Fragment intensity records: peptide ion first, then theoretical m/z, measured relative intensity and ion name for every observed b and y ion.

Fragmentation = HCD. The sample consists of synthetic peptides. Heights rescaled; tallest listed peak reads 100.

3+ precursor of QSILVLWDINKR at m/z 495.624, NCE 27
175.119 4.0% "y1", 216.098 5.0% "b2", 265.674 6.0% "y4^2+", 303.214 2.0% "y2", 323.188 6.0% "y5^2+"
329.182 2.0% "b3", 416.227 43.0% "y6^2+", 417.257 10.0% "y3", 442.266 2.0% "b4", 472.769 100.0% "y7^2+"
522.303 82.0% "y8^2+", 530.341 16.0% "y4", 541.334 2.0% "b5", 578.846 62.0% "y9^2+", 635.388 22.0% "y10^2+"
645.368 46.0% "y5", 678.904 14.0% "y11^2+", 831.447 39.0% "y6", 944.531 15.0% "y7", 1043.600 4.0% "y8"

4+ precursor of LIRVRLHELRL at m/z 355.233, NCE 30
132.102 4.0% "y1", 288.203 40.0% "y2", 296.868 6.0% "b7^3+", 319.727 25.0% "b5^2+", 334.198 5.0% "y5^2+"
339.882 4.0% "b8^3+", 376.269 7.0% "b6^2+", 383.277 3.0% "b3", 397.919 62.0% "y9^3+", 401.287 39.0% "y3"
429.610 10.0% "b10^3+", 435.614 100.0% "y10^3+", 444.798 44.0% "b7^2+", 509.319 12.0% "b8^2+", 518.325 7.0% "y8^2+"
530.330 30.0% "y4", 667.389 3.0% "y5", 751.530 3.0% "b6"

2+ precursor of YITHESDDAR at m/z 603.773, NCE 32
175.119 4.0% "y1", 246.156 100.0% "y2", 277.155 17.0% "b2", 361.183 12.0% "y3", 378.202 8.0% "b3"
415.175 50.0% "y7^2+", 465.699 72.0% "y8^2+", 515.261 8.0% "b4", 522.241 16.0% "y9^2+", 563.242 32.0% "y5"
644.304 9.0% "b5", 692.285 52.0% "y6", 829.344 38.0% "y7", 930.391 72.0% "y8", 961.390 24.0% "b8"

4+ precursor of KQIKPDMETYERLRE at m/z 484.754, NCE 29
148.060 8.7% "y1", 287.177 8.7% "y4^2+", 355.713 8.7% "b6^2+", 370.245 8.7% "b3", 480.226 39.1% "y11^3+"
483.754 21.7% "y7^2+", 498.340 4.3% "b4", 522.924 8.7% "y12^3+", 548.275 26.1% "y8^2+", 560.619 8.7% "y13^3+"
603.305 39.1% "y14^3+", 613.795 56.5% "y9^2+", 671.309 26.1% "y10^2+", 719.835 100.0% "y11^2+", 783.883 13.0% "y12^2+"

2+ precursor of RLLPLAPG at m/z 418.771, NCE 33
173.092 100.0% "y2", 244.129 4.0% "y3", 270.192 1.0% "b2", 383.277 12.0% "b3", 480.329 2.0% "b4"
593.413 27.0% "b5", 664.450 41.0% "b6"

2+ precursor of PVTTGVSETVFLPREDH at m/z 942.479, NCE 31
156.077 39.0% "y1", 197.128 49.0% "b2", 271.104 6.0% "y2", 298.176 43.0% "b3", 399.224 10.0% "b4"
400.146 3.0% "y3", 456.245 27.0% "b5", 555.314 30.0% "b6", 556.247 4.0% "y4", 642.346 8.0% "b7"
653.300 96.0% "y5", 665.325 10.0% "y11^2+", 714.859 3.0% "y12^2+", 743.370 7.0% "y13^2+", 766.384 38.0% "y6"
771.388 7.0% "b8", 793.894 9.0% "y14^2+", 844.418 25.0% "y15^2+", 864.944 12.0% "b16^2+", 872.436 8.0% "b9"
893.952 5.0% "y16^2+", 913.453 66.0% "y7", 971.504 3.0% "b10", 1012.521 29.0% "y8", 1113.569 47.0% "y9"
1231.657 5.0% "b12", 1242.611 27.0% "y10", 1329.643 100.0% "y11", 1428.712 14.0% "y12", 1485.733 30.0% "y13"
1586.781 20.0% "y14", 1687.829 17.0% "y15", 1728.880 4.0% "b16"

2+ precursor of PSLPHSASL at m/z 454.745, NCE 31
110.071 33.0% "immonium H", 132.102 49.0% "y1", 185.092 42.0% "b2", 219.134 61.0% "y2", 266.648 63.0% "b5^2+"
298.176 12.0% "b3", 310.164 60.0% "b6^2+", 345.682 26.0% "b7^2+", 389.198 18.0% "b8^2+", 514.262 21.0% "y5"
532.288 21.0% "b5", 611.315 100.0% "y6", 724.399 14.0% "y7", 811.431 41.0% "y8"

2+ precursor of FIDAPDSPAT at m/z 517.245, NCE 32
120.066 100.0% "y1", 191.103 10.0% "y2", 261.160 37.0% "b2", 288.155 64.0% "y3", 375.187 10.0% "y4"
376.187 68.0% "b3", 447.224 30.0% "b4", 544.277 7.0% "b5", 587.267 23.0% "y6", 658.304 6.0% "y7"
659.304 11.0% "b6", 746.336 47.0% "b7", 843.388 4.0% "b8", 914.425 6.0% "b9"

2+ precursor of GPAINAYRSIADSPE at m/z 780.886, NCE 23
148.060 8.7% "y1", 226.119 13.0% "b3", 245.113 100.0% "y2", 332.145 26.1% "y3", 339.203 8.7% "b4"
447.172 4.3% "y4", 615.317 4.3% "b12^2+", 658.833 13.0% "b13^2+", 668.331 8.7% "y12^2+", 707.360 17.4% "b14^2+"
843.447 4.3% "b8", 1037.490 13.0% "y9", 1043.563 13.0% "b10", 1108.527 17.4% "y10", 1114.600 8.7% "b11"
1222.570 26.1% "y11", 1229.627 21.7% "b12", 1316.659 56.5% "b13"